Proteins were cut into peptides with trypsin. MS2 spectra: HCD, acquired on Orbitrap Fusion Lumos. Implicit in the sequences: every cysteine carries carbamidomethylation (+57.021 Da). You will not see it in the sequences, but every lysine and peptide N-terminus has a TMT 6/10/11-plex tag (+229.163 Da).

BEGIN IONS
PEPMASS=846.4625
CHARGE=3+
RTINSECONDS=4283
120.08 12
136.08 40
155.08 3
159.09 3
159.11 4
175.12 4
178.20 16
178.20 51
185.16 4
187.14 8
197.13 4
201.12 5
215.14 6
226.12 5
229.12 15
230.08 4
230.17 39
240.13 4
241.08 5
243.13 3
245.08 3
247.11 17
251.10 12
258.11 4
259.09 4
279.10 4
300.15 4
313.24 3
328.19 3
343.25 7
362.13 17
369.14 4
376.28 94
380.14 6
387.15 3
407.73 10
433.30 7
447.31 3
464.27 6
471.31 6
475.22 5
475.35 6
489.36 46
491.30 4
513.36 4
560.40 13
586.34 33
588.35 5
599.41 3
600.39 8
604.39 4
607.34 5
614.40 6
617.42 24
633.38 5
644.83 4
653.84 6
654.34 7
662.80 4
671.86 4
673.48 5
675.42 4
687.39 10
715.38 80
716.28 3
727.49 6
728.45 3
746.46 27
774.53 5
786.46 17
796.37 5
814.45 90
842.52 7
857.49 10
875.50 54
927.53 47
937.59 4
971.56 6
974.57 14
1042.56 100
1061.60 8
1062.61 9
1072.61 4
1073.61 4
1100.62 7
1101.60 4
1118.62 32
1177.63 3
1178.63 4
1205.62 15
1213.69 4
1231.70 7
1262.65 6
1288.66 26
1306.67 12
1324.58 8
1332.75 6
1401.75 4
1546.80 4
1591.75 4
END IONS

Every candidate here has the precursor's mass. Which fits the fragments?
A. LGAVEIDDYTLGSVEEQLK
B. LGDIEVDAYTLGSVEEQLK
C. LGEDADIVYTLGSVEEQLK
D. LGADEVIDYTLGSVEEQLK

LGADEVIDYTLGSVEEQLK, listed as D.

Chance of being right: 99%
Fragment ions: 136.08 [imm(Y)]; 187.14 [internal TL-CO]; 197.13 [internal TL-H2O]; 201.12 [internal EV-CO]; 215.14 [internal TL]; 229.12 [internal EV]; 230.17 [intact tag]; 241.08 [internal EE-H2O]; 245.08 [internal DE]; 251.10 [internal DY-CO]; 258.11 [internal EQ]; 259.09 [internal EE]; 279.10 [internal DY]; 328.19 [internal VID]; 343.25 [b1]; 362.13 [internal DYT-H2O]; 369.14 [internal EEQ-H2O]; 376.28 [y1]; 380.14 [internal DYT]; 387.15 [internal EEQ]; 471.31 [b3]; 489.36 [y2]; 586.34 [b4]; 599.41 [y3-H2O]; 600.39 [y3-NH3]; 617.42 [y3]; 687.39 [a5]; 715.38 [b5]; 728.45 [y4-H2O]; 746.46 [y4]; 786.46 [a6]; 814.45 [b6]; 857.49 [y5-H2O]; 875.50 [y5]; 927.53 [b7]; 974.57 [y6]; 1042.56 [b8]; 1061.60 [y7]; 1062.61 [y7 M+1]; 1100.62 [y8-H2O]; 1101.60 [y8-NH3]; 1118.62 [y8]; 1177.63 [a9]; 1178.63 [a9 M+1]; 1205.62 [b9]; 1213.69 [y9-H2O]; 1231.70 [y9]; 1288.66 [b10-H2O]; 1306.67 [b10]; 1332.75 [y10]; 1401.75 [b11-H2O]